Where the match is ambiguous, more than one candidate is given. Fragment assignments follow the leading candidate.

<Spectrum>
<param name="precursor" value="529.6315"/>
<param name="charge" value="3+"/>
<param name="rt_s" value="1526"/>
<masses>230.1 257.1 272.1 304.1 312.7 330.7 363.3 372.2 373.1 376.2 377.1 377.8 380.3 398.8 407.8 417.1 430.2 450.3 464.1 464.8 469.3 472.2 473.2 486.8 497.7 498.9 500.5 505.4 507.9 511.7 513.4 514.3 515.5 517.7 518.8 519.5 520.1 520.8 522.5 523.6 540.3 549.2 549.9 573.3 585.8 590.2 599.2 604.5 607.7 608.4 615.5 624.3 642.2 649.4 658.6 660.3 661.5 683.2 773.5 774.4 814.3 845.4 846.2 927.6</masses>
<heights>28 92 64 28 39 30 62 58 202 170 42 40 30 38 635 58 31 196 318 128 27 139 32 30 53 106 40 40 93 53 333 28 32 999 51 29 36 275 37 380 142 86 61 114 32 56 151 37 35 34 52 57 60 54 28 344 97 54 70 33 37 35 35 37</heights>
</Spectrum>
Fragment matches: 272.1: y2, 330.7: y6 2+, 373.1: y3, 407.8: b5 2+, 464.1: b6 2+, 472.2: y4, 473.2: y4 isotope, 486.8: y9 2+, 498.9: b7-H2O 2+, 507.9: b7 2+, 523.6: p-H2O 3+, 549.2: b8-H2O 2+, 573.3: y5, 599.2: b9-H2O 2+ or b9-NH3 2+, 660.3: y6, 661.5: y6 isotope, 773.5: y7, 774.4: y7 isotope, 927.6: b6
Best hit: (tmt)-HFTQALSTVTPR - confident, 99%
Chemical formula: C68[13C]4H116N19[15N]O20 | Theoretical neutral mass: 1585.8779 Da | Mass error: -3.3 ppm | Explained intensity: 43% | Cleavages seen: 7 of 11 | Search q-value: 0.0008 | From protein: ATPase family gene 2 protein homolog A (AFG2A, Q8NB90) | Taxon: Homo sapiens | Measured neutral mass: 1585.873 Da | Order taken from the database: H1-T3, Q4-A5, P11-R12

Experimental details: Species: Homo sapiens. Conditions of this sample: material: nuclear lysate; extract: streptavidin enrichment of biotin-tagged chromatin proteins. The digestion used trypsin. Instrument used: LTQ Orbitrap. Fragmentation used: CID. Fragment m/z values are accurate only to about 0.5.